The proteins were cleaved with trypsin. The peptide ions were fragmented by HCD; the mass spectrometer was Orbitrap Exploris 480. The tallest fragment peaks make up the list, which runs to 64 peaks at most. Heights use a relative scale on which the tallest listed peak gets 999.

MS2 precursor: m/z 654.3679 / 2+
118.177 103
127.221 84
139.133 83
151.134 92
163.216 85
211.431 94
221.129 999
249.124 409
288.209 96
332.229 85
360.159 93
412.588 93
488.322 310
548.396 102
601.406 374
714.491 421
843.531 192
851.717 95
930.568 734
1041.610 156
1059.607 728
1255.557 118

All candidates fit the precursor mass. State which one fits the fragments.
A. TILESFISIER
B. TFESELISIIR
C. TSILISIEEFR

Option B. Number of matched b and y ions: 0 for A, 8 for B and 0 for C.

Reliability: very high
Fragment assignments:
- 221.129: a2
- 249.124: b2
- 288.209: y2
- 360.159: b3-H2O
- 488.322: y4
- 601.406: y5
- 714.491: y6
- 843.531: y7
- 930.568: y8
- 1041.610: y9-H2O
- 1059.607: y9